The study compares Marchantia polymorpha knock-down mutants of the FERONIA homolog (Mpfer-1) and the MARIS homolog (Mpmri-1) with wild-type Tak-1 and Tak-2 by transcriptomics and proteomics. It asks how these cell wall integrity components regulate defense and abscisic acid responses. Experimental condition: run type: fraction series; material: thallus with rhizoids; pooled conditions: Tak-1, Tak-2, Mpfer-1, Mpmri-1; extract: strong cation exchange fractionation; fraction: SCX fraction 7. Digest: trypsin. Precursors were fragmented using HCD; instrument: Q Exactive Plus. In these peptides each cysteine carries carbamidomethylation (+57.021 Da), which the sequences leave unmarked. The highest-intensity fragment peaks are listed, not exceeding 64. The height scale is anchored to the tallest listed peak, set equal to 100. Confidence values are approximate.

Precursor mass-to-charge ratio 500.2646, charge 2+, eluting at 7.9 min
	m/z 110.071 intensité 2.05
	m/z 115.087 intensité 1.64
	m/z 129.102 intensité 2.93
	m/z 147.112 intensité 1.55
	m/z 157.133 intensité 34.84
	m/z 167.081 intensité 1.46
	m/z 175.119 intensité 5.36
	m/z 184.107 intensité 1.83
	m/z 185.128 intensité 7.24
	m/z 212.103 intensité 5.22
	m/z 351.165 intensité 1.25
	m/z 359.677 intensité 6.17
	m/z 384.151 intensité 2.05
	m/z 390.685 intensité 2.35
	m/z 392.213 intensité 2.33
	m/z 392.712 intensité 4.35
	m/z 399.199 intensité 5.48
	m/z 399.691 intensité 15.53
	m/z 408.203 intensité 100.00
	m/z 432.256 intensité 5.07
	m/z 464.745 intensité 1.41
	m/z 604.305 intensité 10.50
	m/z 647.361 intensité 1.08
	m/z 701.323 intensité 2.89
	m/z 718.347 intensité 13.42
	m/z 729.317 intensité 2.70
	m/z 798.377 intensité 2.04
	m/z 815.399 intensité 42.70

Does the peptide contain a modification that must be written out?
The answer is no.

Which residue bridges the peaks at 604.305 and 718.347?
Difference 114.042, in line with asparagine (N) (residue mass 114.043).

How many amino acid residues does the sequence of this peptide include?
Length: 9 residues.

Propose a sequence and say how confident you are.
AIPNGDKER, 99%

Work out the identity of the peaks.
y1 (175.119), y3 (432.256), y5 (604.305), y6 (718.347), y6 2+ (359.677), y7 (815.399), y7 2+ (408.203), y8 2+ (464.745), b2 (185.128), y6-NH3 (701.323), y6-NH3 2+ (351.165), y7-NH3 (798.377), y7-H2O 2+ (399.199), y7-NH3 2+ (399.691), a2 (157.133), int(PN-CO) (184.107), int(PN) (212.103), int(PNGD) (384.151)